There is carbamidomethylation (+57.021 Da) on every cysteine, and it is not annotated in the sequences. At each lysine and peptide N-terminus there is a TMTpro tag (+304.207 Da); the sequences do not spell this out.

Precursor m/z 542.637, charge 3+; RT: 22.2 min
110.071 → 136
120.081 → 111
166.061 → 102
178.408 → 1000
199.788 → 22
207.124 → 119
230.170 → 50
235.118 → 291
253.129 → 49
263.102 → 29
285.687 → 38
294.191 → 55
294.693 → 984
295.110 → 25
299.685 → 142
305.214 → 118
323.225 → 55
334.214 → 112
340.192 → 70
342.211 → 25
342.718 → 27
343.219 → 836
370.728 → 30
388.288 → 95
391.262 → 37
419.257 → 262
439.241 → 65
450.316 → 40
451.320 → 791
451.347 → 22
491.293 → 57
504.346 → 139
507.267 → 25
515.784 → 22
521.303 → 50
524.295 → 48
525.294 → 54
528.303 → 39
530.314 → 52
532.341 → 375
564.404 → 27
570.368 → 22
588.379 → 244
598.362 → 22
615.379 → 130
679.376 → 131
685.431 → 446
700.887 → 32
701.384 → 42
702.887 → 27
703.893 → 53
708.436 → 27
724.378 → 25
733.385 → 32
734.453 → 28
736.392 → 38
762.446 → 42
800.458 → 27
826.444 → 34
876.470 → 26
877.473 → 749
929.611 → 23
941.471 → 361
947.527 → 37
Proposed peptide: NIM(ox)FDPHK, 0.99
Intensity explained: 71%
Bond coverage: 7 of 7
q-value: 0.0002
Neutral mass: 1624.889 Da
Peptide ends: one end was not made by the enzyme
Assigned peaks:
m/z 110.071: imm. H
m/z 120.081: imm. F
m/z 207.124: PH-CO internal
m/z 235.118: PH internal
m/z 263.102: FD internal
m/z 294.693: y2++
m/z 295.110: M(ox)F internal
m/z 305.214: tag ion
m/z 343.219: y3++
m/z 391.262: a1
m/z 419.257: b1
m/z 451.320: y1
m/z 504.346: a2
m/z 521.303: precursor-CH4SO+++
m/z 532.341: b2
m/z 570.368: y2-H2O
m/z 588.379: y2
m/z 615.379: b3-CH4SO
m/z 679.376: b3
m/z 685.431: y3
m/z 762.446: b4-CH4SO
m/z 800.458: y4
m/z 826.444: b4
m/z 877.473: b5-CH4SO
m/z 941.471: b5
m/z 947.527: y5

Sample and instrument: The sample derives from Homo sapiens. Sample details: strain: HCT116; material: cell lysate; extract: soluble fraction after 48-58 °C heat gradient; multiplexed treatments: water control, O-acetyl-ADP-ribose, ADP-ribose, nicotinamide, NAD, AMP (1 mM each). Protease: trypsin. The mass spectrometer used was Orbitrap Fusion Lumos, with HCD as the fragmentation method.